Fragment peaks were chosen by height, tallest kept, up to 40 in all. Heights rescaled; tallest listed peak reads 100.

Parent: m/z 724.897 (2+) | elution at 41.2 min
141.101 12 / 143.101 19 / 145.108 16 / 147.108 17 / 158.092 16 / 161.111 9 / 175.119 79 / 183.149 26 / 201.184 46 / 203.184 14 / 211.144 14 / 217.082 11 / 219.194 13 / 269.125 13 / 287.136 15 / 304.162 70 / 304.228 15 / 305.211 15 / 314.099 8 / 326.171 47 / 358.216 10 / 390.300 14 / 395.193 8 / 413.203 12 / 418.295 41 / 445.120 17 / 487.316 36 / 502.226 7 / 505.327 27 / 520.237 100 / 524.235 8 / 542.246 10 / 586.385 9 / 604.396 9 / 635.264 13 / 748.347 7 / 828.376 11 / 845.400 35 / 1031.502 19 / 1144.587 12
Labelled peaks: 520.237 -> y4, 175.119 -> y1, 304.162 -> y2, 326.171 -> int PLD, 418.295 -> b1, 487.316 -> b2-H2O, 845.400 -> y7, 505.327 -> b2, 183.149 -> int PL-CO, 1031.502 -> y9, 158.092 -> y1-NH3, 287.136 -> y2-NH3, 305.211 -> tag ion, 390.300 -> a1, 211.144 -> int PL, 635.264 -> y5, 413.203 -> int PLDS, 828.376 -> y7-NH3, 217.082 -> int SE, 542.246 -> int PLDSE, 604.396 -> b3, 586.385 -> b3-H2O, 502.226 -> y4-H2O, 748.347 -> y6
First choice: [iTRAQ8plex]-ISVPLDSEER
Confidence: 99%
Chemical formula: C55[13C]7H105N16[15N]O22
Calculated mass: 1447.7825 Da
Bonds covered: 8 of 9
Source protein: Semaphorin 4B (Sema4b, F1LSV0)
Order not fixed by the main ion series: S7-E8

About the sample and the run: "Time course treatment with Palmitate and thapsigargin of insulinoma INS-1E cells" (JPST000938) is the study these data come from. Sample source (organism): Rattus rattus. Enzymatic digestion was performed using trypsin. The instrument was LTQ Orbitrap Velos, and the fragmentation method was HCD.